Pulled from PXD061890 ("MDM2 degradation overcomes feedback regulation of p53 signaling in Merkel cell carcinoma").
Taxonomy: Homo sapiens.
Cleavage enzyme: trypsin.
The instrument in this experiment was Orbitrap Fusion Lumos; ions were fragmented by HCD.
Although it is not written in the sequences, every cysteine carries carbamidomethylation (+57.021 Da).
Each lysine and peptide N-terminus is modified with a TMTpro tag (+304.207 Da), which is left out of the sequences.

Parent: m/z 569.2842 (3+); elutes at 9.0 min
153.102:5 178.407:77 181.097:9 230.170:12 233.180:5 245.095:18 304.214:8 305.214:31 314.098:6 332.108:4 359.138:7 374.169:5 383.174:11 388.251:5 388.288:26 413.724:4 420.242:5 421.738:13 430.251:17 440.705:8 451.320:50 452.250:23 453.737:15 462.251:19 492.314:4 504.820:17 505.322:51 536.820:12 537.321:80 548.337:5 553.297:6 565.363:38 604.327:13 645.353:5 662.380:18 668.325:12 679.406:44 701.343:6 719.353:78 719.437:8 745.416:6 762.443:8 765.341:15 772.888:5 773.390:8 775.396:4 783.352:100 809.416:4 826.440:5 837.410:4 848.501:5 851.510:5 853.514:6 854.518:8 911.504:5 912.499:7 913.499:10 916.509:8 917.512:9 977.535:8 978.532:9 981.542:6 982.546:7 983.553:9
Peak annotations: 451.32 y1+ +K | 565.36 y2+ +N | 679.41 y3+ +N | 826.44 y4+ +M(+15.99) | 413.72 y4++ | 462.25 y5++ +P | 452.25 b1+ +M(+15.99) | 553.30 b2+ +T | 668.33 b3+ +D | 783.35 b4+ +D | 548.34 y2-NH3+ | 662.38 y3-NH3+ | 762.44 y4-CH4SO+ | 809.42 y4-NH3+ | 430.25 y5-CH4SO++ | 453.74 y5-NH3++ | 604.33 b3-CH4SO+ | 719.35 b4-CH4SO+ | 765.34 b4-H2O+ | 314.10 internal TDD-H2O | 332.11 internal TDD | 359.14 internal PM(+15.99)N | 305.21 tag ion
What it could be:
  M(+15.99)TDDPM(+15.99)NNK, probability 0.99
Chemical formula: C57[13C]14H118N14[15N]4O25S2; Theoretical neutral mass: 1704.8308 Da; Mass error: -0.0 ppm; Backbone bonds with an ion: 8 of 8; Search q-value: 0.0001; Species: Homo sapiens; Neutral mass: 1704.831 Da